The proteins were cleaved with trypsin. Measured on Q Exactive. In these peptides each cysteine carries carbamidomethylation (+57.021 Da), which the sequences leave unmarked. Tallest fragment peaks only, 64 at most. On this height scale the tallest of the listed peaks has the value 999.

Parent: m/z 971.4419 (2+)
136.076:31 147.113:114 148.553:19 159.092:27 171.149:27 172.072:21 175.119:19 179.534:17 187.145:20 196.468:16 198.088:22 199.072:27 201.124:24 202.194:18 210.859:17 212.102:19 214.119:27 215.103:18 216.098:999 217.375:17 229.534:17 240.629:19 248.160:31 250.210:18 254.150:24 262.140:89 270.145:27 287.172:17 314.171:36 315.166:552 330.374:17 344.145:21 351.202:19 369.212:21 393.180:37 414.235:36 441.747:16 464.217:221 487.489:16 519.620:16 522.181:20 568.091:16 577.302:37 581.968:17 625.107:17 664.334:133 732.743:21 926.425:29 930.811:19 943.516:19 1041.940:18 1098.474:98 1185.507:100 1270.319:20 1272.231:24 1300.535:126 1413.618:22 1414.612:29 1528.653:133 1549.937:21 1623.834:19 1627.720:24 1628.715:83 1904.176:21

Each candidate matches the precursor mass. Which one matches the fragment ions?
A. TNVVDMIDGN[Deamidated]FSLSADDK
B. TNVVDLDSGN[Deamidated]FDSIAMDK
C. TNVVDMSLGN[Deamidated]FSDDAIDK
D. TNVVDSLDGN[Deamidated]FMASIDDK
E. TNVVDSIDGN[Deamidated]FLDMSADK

B; TNVVDLDSGN[Deamidated]FDSIAMDK.

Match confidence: 0.95
What each peak is: 147.11 -> y1; 198.09 -> b2-H2O; 199.07 -> b2-NH3; 201.12 -> internal-SI; 214.12 -> internal-NV; 215.10 -> internal-VD; 216.10 -> b2; 262.14 -> y2; 287.17 -> a3; 314.17 -> internal-VVD; 315.17 -> b3; 344.15 -> internal-DLD; 393.18 -> y3; 414.24 -> b4; 464.22 -> y4; 577.30 -> y5; 664.33 -> y6; 926.43 -> y8; 1098.47 -> y10; 1185.51 -> y11; 1300.54 -> y12; 1413.62 -> y13; 1414.61 -> y13 iso1; 1528.65 -> y14; 1627.72 -> y15